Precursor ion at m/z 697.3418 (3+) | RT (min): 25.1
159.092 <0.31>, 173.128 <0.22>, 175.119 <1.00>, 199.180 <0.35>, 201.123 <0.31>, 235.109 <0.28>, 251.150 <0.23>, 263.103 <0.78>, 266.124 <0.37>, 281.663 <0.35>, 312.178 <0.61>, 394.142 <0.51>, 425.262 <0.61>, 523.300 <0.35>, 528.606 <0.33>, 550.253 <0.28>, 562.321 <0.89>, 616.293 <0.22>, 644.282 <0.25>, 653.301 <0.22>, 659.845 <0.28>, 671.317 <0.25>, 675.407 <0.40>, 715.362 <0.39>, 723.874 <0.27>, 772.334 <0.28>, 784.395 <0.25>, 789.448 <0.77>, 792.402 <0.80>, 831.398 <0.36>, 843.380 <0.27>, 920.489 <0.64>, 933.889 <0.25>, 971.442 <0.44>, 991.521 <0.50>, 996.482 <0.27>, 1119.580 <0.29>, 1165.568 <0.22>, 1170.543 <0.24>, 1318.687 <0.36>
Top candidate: FDMIHQAQQAMNLHLHR, 99%
Formula: C90H140N30O24S2
Theoretical neutral mass: 2089.0098 Da
Mass error: -3.0 ppm
Explained intensity: 75%
Bonds covered: 15 of 16
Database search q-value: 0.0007
Ions assigned: y1 175.119; y4 562.321; y13²⁺ 792.402; b2 263.103; y6 789.448; y7 920.489; y2 312.178; y3 425.262; b3 394.142; y8 991.521; b8 971.442; y5 675.407; y12-NH3²⁺ 715.362; int(HQ) 266.124; y11 1318.687; y4²⁺ 281.663; y9 1119.580; y11²⁺ 659.845; a2 235.109; b9²⁺ 550.253; b7 843.380; y12²⁺ 723.874; b5 644.282; b10 1170.543; int(IH) 251.150; a5 616.293

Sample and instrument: Proteins were cut into peptides with trypsin. Peptides were fragmented with HCD and the spectra were recorded on Orbitrap Exploris 240.